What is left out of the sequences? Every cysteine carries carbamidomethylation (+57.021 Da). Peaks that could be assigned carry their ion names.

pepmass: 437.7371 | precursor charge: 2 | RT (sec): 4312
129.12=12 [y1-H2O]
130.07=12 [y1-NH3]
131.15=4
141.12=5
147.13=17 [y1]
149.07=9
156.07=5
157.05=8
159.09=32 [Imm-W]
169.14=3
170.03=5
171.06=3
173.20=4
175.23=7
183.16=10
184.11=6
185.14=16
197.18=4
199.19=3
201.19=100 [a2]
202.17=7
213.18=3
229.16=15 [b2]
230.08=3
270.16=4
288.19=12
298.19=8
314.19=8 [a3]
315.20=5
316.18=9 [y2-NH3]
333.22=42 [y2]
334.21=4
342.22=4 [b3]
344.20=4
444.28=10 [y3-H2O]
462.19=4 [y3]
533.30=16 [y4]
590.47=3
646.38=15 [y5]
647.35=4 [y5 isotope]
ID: DLLAEWK (confidence 99%)
Mods: none | Elemental formula: C41H63N9O12 | Theoretical neutral mass: 873.4596 Da | Cleavages seen: 5 of 6 | Protein match: Uncharacterized protein MSMEG_2731/MSMEI_2664 (MSMEG_2731, A0QVX6) | Organism: Mycolicibacterium smegmatis | Order taken from the database: D1-L2

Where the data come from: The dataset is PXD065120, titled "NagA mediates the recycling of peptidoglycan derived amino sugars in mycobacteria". The sample derives from Mycolicibacterium smegmatis. Recorded for this sample: material: whole cells; medium: Middlebrook 7H9; time: mid-exponential phase (OD600 0.8); genotype: wild type. Cleaved with trypsin. Measurements were performed with Orbitrap Fusion as the instrument. Expect fragment mass errors of up to 0.5 m/z.